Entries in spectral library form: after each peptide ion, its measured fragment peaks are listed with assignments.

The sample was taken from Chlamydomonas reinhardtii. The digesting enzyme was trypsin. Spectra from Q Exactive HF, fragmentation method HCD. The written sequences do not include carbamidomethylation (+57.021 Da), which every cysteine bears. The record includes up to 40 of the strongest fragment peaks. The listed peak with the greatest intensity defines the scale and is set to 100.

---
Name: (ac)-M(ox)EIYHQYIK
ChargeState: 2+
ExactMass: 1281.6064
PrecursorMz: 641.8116
moz: [528.764, 175.119, 190.053, 246.127, 843.469, 147.113, 129.102, 136.076, 772.433, 914.503, 244.166, 229.119, 701.396, 303.178, 1043.562, 110.072, 130.086, 201.123, 851.437, 193.098, 319.096, 274.122, 501.315, 133.043, 300.155, 197.129, 255.098, 388.164, 429.188, 242.150, 143.082, 343.161, 147.101, 112.087, 551.321, 895.538, 120.081, 371.194, 634.310, 609.809]
ab: [100.0, 22.9, 21.9, 15.5, 12.0, 11.6, 10.5, 10.3, 10.3, 10.1, 9.1, 8.8, 8.7, 8.4, 8.2, 7.2, 7.1, 6.7, 6.6, 6.4, 6.1, 5.8, 5.8, 5.4, 5.1, 5.1, 4.8, 4.8, 4.7, 4.7, 4.5, 4.3, 4.2, 4.2, 4.1, 4.1, 4.0, 3.9, 3.8, 3.8]
assignment: [null, null, "b1", null, null, "y1", "y1-H2O", "immonium Y", null, null, null, null, null, null, null, "immonium H", "y1-NH3", null, "y6", null, "b2", null, null, null, null, null, "b2-CH4SO", null, null, null, null, null, null, null, "y4", null, null, null, null, "parent-CH4SO 2+"]
Estimated confidence: 0.99